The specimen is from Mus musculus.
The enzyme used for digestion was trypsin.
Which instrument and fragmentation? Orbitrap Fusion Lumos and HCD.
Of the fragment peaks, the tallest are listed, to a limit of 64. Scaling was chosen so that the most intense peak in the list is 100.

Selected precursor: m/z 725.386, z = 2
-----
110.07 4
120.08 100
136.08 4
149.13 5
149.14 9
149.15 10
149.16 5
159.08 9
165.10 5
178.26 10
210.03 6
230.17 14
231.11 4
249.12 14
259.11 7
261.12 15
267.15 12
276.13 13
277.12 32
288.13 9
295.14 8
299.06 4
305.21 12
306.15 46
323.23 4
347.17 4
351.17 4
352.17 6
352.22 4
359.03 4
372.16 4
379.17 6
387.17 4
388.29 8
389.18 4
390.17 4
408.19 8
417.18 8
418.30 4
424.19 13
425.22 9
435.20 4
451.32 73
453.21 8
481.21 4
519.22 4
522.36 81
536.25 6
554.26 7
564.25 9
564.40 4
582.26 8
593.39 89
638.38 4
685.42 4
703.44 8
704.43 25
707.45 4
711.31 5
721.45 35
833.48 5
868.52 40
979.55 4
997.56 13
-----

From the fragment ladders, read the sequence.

With m/z 725.386 and charge 2+, the precursor has a neutral mass of 1448.757 Da.

y series, read from the C-terminus, beginning at water plus a proton (19.018):
y1 451.32: +432.30 = K(+304.21)
y2 522.36: +71.04 = A
y3 593.39: +71.03 = A
y4 721.45: +128.06 = Q
y5 868.52: +147.07 = F
y6 997.56: +129.04 = E
Beyond the last y ion, up to the whole peptide (MH+): 452.20 = a gap that this step does not resolve

Reading the b ions from the N-terminus, with a proton (1.007) as the start:
b2 159.08: +158.07 = possibly A + S, or G + T
b3 306.15: +147.07 = F
b4 453.21: +147.06 = F
b5 582.26: +129.05 = E

That gives <gap 158.07>FFEFQAAK[TMTpro]; these steps do not settle the rest.

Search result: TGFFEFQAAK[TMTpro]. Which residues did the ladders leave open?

The gap of 158.07 is TG, calculated 158.069.
Calculated mass 1448.762 Da; observed 1448.757 Da.

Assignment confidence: 99%
Ions assigned:
- 120.08: imm F
- 593.39: y3
- 522.36: y2
- 451.32: y1
- 306.15: b3
- 868.52: y5
- 721.45: y4
- 277.12: int FE
- 704.43: y4-NH3
- 249.12: int FE-CO
- 997.56: y6
- 276.13: int FQ
- 424.19: int FFE
- 305.21: cleaved tag
- 267.15: int FF-CO
- 425.22: a4
- 288.13: b3-H2O
- 564.25: b5-H2O
- 159.08: b2
- 295.14: int FF
- 582.26: b5
- 453.21: b4
- 703.44: y4-H2O
- 554.26: a5
- 259.11: int FE-H2O
- 352.17: int GFF
- 711.31: b6-H2O
- 435.20: b4-H2O
- 347.17: int FQA
- 979.55: y6-H2O
- 481.21: int GFFE